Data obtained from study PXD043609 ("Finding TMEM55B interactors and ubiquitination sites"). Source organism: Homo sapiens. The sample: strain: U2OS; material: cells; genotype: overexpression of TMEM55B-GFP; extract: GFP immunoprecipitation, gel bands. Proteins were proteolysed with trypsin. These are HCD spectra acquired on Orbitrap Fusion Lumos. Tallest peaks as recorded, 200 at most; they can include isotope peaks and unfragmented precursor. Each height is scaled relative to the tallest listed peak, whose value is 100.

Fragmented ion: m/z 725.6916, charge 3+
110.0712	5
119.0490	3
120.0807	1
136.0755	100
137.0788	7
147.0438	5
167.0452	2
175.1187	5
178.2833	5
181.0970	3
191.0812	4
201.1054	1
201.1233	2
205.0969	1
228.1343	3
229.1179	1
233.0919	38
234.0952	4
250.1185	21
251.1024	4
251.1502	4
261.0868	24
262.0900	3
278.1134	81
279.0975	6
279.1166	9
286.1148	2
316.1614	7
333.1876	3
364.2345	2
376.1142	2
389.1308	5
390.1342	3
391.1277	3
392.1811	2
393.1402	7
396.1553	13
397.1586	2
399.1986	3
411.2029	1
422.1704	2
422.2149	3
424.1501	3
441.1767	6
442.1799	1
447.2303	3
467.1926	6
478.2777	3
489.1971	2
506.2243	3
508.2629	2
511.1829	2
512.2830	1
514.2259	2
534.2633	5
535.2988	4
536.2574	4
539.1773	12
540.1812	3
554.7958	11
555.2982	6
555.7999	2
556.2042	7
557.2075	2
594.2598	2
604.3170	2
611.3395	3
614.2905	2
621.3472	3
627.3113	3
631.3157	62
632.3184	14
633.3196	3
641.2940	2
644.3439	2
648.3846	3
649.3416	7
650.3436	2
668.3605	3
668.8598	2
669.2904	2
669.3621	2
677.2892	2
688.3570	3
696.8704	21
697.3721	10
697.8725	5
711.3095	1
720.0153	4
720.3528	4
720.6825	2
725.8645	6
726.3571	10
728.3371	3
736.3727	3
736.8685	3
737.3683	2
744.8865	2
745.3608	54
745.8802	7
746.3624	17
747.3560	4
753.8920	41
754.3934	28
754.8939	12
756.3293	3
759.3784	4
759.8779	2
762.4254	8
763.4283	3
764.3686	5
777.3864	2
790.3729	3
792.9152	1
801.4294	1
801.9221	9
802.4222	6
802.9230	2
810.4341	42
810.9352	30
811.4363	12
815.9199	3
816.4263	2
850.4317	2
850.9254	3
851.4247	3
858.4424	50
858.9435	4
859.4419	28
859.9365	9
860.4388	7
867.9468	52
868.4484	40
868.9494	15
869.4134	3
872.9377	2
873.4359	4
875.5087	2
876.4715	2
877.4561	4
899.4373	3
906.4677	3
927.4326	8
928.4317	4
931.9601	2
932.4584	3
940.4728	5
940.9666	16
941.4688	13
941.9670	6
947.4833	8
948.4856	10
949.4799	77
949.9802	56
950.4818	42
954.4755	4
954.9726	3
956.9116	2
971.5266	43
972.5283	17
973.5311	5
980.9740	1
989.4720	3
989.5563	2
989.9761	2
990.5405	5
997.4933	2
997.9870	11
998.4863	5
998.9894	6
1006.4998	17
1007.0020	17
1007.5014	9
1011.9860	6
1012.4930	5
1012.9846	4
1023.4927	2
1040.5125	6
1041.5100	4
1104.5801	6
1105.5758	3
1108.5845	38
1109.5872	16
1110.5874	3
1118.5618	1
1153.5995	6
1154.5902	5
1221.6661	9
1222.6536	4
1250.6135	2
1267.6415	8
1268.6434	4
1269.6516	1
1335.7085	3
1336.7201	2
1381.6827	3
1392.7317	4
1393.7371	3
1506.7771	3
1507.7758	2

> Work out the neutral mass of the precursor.
Neutral mass: 2174.053 Da; formula: (m/z − 1.00728) × 3.

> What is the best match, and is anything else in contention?
YNYDLNGNLHLLNPSNSAR
Assignment confidence: 0.99

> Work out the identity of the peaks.
imm(Y) 136.0755, b2 278.1134, y17 2+ 949.4799, y6 631.3157, y17 2+ M+1 949.9802, y7 745.3608, y16 2+ 867.9468, y8 858.4424, y9 971.5266, y15 2+ 810.4341, y17 2+ M+2 950.4818, y14 2+ 753.8920, y16 2+ M+1 868.4484, y10 1108.5845, y15 2+ M+1 810.9352, y8 M+1 859.4419, y14 2+ M+1 754.3934, b2-NH3 261.0868, y13 2+ 696.8704, a2 250.1185, y18 2+ 1006.4998, y7 M+1 746.3624, y9 M+1 972.5283, y18 2+ M+1 1007.0020, y17-NH3 2+ 940.9666, y10 M+1 1109.5872, y16 2+ M+2 868.9494, y6 M+1 632.3184, y17-NH3 2+ M+1 941.4688, y15 2+ M+2 811.4363, b4-NH3 539.1773, y14 2+ M+2 754.8939, y10 2+ 554.7958, y18-NH3 2+ 997.9870, y13 2+ M+1 697.3721, y18 2+ M+2 1007.5014, b2 M+1 279.1166, y11 1221.6661, y15-NH3 2+ 801.9221, y8 M+2 860.4388, internal NYD 393.1402, b4 556.2042, imm(Y) M+1 137.0788, y6 2+ 316.1614, y10 2+ M+1 555.2982, y17-NH3 2+ M+2 941.9670, y18-NH3 2+ M+2 998.9894, internal YD 279.0975, b3 441.1767, y15-NH3 2+ M+1 802.4222, y18-NH3 2+ M+1 998.4863, y13 2+ M+2 697.8725, y1 175.1187, b13-NH3 2+ 764.3686, y17-H2O 2+ 940.4728, y9 M+2 973.5311, y5 534.2633, imm(H) 110.0712, p-NH3 3+ 720.0153, y13 1392.7317, p-NH3 3+ M+1 720.3528, internal YD-CO 251.1024, internal LH 251.1502, internal GNLH 422.2149, y4 447.2303, y14 1506.7771, b3-NH3 424.1501, y11 2+ 611.3395, b2-NH3 M+1 262.0900, y12 1335.7085, y7-NH3 728.3371, y10 M+2 1110.5874, y17 3+ 633.3196, internal LN 228.1343, y3 333.1876, internal LNGN 399.1986, internal NYDL 506.2243, y13 M+1 1393.7371, y12 2+ 668.3605, internal NLHL 478.2777, b4-NH3 M+1 540.1812, y13-NH3 2+ 688.3570, internal NGN 286.1148, y15-NH3 2+ M+2 802.9230, b5 669.2904, y6-NH3 614.2905, internal LHL 364.2345, y14-H2O 2+ 744.8865, b4 M+1 557.2075, y18-H2O 2+ 997.4933, p-NH3 3+ M+2 720.6825, y12 M+1 1336.7201, internal DL-CO 201.1233, y10 2+ M+2 555.7999, y12 2+ M+1 668.8598, y12 2+ M+2 669.3621, y14 M+1 1507.7758, internal YDL 392.1811, b10-NH3 2+ 594.2598, a5 641.2940, y15-H2O 2+ 801.4294, internal DL 229.1179, b3 M+1 442.1799